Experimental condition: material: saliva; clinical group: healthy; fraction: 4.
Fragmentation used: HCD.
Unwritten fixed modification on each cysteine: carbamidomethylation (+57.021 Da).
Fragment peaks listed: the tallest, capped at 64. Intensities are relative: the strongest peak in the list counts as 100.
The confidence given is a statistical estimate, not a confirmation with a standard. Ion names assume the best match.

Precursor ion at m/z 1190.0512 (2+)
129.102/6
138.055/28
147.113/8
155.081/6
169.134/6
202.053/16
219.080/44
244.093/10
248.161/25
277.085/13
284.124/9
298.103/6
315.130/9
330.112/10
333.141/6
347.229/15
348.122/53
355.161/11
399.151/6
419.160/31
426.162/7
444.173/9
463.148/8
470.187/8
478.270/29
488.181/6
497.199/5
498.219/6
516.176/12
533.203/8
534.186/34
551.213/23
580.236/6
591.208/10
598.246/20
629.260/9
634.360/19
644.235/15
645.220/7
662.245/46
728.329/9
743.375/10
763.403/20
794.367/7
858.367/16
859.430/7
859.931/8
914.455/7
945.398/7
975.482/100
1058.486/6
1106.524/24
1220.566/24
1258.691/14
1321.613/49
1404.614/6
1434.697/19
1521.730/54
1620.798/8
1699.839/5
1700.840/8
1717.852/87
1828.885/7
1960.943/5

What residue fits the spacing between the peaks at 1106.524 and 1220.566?
The observed gap, 114.042, agrees with the residue mass of asparagine (N), 114.043.

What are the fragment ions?
147.113 (y1); 248.161 (y2); 347.229 (y3); 478.270 (y4); 634.360 (y6); 763.403 (y7); 975.482 (y9); 1106.524 (y10); 1220.566 (y11); 1321.613 (y12); 1434.697 (y13); 1521.730 (y14); 1620.798 (y15); 1717.852 (y16); 859.430 (y16++); 1960.943 (y18); 219.080 (b2); 348.122 (b3); 419.160 (b4); 534.186 (b5); 662.245 (b6); 858.367 (b8); 945.398 (b9); 1058.486 (b10); 1404.614 (b13); 129.102 (y1-H2O); 1699.839 (y16-H2O); 1828.885 (y17-NH3); 914.455 (y17-H2O++); 155.081 (b2-CH4SO); 284.124 (b3-CH4SO); 330.112 (b3-H2O); 355.161 (b4-CH4SO); 470.187 (b5-CH4SO); 516.176 (b5-H2O); 598.246 (b6-CH4SO); 644.235 (b6-H2O); 645.220 (b6-NH3); 794.367 (b8-CH4SO); 244.093 (int(DQ)); 277.085 (int(M[Oxidation]E)); 315.130 (int(ADQ)); 399.151 (int(PDEG)); 444.173 (int(EADQ)); 463.148 (int(M[Oxidation]EAD)); 498.219 (int(PDEGV)); 629.260 (int(PDEGVM)); 859.931 (y16++ isotope); 1700.840 (y16-H2O isotope)

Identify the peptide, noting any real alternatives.
AM[Oxidation]EADQPVSLTNMPDEGVMVTK
Reliability: confident, 99%